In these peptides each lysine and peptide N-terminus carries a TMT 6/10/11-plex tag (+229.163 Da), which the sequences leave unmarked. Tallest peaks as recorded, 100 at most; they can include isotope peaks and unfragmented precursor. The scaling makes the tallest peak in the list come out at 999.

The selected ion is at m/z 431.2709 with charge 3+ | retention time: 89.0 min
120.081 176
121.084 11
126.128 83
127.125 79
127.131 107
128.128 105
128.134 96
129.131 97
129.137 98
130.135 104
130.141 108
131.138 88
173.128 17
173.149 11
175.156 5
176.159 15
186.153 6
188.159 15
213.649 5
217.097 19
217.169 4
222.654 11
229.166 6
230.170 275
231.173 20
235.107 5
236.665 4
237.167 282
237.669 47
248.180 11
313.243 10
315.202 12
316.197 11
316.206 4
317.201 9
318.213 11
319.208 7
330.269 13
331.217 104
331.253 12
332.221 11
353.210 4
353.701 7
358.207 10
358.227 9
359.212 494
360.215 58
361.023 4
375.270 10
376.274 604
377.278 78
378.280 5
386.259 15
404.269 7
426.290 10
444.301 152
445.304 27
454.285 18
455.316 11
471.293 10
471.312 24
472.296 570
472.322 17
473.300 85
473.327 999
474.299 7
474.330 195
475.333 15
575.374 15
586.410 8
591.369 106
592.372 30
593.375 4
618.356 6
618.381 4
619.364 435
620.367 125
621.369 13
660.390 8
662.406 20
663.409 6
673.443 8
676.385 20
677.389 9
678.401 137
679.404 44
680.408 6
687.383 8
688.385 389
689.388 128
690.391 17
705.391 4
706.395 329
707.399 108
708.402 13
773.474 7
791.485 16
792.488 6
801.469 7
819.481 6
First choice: EIFSLPK
Conf.: confident, 99%
Lower-ranked matches: n/a
Elemental formula: C56[13C]8H104N10[15N]2O15; Theoretical neutral mass: 1290.7953 Da; Explained intensity: 94%; Backbone bonds with an ion: 6 of 6; Precursor neutral mass: 1290.791 Da
Ions assigned:
* 120.081 = imm. F
* 121.084 = imm. F isotope
* 126.128 = reporter
* 127.125 = reporter
* 127.131 = reporter
* 128.128 = reporter
* 128.134 = reporter
* 129.131 = reporter
* 129.137 = reporter
* 130.135 = reporter
* 130.141 = reporter
* 131.138 = reporter
* 217.097 = int. FS-H2O
* 230.170 = whole tag
* 231.173 = whole tag isotope
* 235.107 = int. FS
* 237.167 = y(2)++
* 237.669 = y(2)++ isotope
* 331.217 = a(1)+
* 332.221 = a(1)+ isotope
* 359.212 = b(1)+
* 360.215 = b(1)+ isotope
* 376.274 = y(1)+
* 377.278 = y(1)+ isotope
* 378.280 = y(1)+ 2nd isotope
* 444.301 = a(2)+
* 445.304 = a(2)+ isotope
* 454.285 = b(2)-H2O+
* 455.316 = y(2)-H2O+
* 472.296 = b(2)+
* 473.300 = b(2)+ isotope
* 473.327 = y(2)+
* 474.299 = b(2)+ 2nd isotope
* 474.330 = y(2)+ isotope
* 475.333 = y(2)+ 2nd isotope
* 586.410 = y(3)+
* 591.369 = a(3)+
* 592.372 = a(3)+ isotope
* 593.375 = a(3)+ 2nd isotope
* 619.364 = b(3)+
* 620.367 = b(3)+ isotope
* 621.369 = b(3)+ 2nd isotope
* 673.443 = y(4)+
* 678.401 = a(4)+
* 679.404 = a(4)+ isotope
* 680.408 = a(4)+ 2nd isotope
* 688.385 = b(4)-H2O+
* 689.388 = b(4)-H2O+ isotope
* 690.391 = b(4)-H2O+ 2nd isotope
* 706.395 = b(4)+
* 707.399 = b(4)+ isotope
* 708.402 = b(4)+ 2nd isotope
* 791.485 = a(5)+
* 792.488 = a(5)+ isotope
* 801.469 = b(5)-H2O+
* 819.481 = b(5)+

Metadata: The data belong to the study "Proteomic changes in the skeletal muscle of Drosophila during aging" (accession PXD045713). Species of origin: Drosophila melanogaster. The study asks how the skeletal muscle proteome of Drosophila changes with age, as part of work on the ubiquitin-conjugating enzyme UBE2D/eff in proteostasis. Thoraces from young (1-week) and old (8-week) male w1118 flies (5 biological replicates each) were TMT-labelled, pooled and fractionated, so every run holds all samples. Recorded for this sample: run type: fraction series; strain: w1118; material: thorax (skeletal muscle), male; mixed conditions: age 1 week and 8 weeks; fraction: 4. Proteins were digested with trypsin. Fragmentation was carried out by HCD, with Orbitrap Fusion as the instrument.